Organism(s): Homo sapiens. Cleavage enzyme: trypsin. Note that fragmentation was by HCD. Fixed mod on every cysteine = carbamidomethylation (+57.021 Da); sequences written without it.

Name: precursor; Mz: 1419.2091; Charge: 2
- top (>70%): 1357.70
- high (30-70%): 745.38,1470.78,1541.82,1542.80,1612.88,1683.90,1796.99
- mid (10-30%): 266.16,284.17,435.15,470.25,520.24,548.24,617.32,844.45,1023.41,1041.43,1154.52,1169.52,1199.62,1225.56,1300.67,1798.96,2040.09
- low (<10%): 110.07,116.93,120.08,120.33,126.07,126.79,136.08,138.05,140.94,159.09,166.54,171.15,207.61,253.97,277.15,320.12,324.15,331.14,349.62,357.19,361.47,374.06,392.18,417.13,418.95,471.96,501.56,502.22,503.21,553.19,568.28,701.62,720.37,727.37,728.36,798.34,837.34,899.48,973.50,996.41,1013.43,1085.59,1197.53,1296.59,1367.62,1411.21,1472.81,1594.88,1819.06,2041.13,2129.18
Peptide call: FGDDLYSGWLAAALGTNLQVQFWHK - secure, 99%
Modified residues: none
Error: +2.2 ppm
Matched intensity: 74%
Bond coverage: 18 of 24
Protein: Deoxyribonuclease-2-alpha (DNASE2, O00115)
Protein's organism: Homo sapiens
Stretches of unproven order: F1-D3, Y6-S7, G8-W9, L18-Q19, H24-K25
Matched peaks:
* 1357.70 = y11
* 1470.78 = y12
* 1683.90 = y15
* 1612.88 = y14
* 1541.82 = y13
* 1796.99 = y16
* 745.38 = y5
* 470.25 = y3
* 435.15 = b4
* 284.17 = y2
* 1041.43 = b9
* 617.32 = y4
* 548.24 = b5
* 1154.52 = b10
* 2040.09 = y18
* 844.45 = y6
* 1300.67 = y10
* 266.16 = y2-H2O
* 1225.56 = b11
* 1199.62 = y9
* 520.24 = a5
* 1023.41 = b9-H2O
* 837.34 = b8-H2O
* 320.12 = b3
* 728.36 = y5-NH3
* 1013.43 = a9
* 1296.59 = b12
* 1085.59 = y8
* 324.15 = int(WH)
* 110.07 = imm(H)
* 1367.62 = b13
* 798.34 = b7
* 331.14 = int(SGW)
* 277.15 = int(LY)
* 159.09 = imm(W)
* 392.18 = int(DLY)
* 357.19 = int(GWL)
* 136.08 = imm(Y)
* 120.08 = imm(F)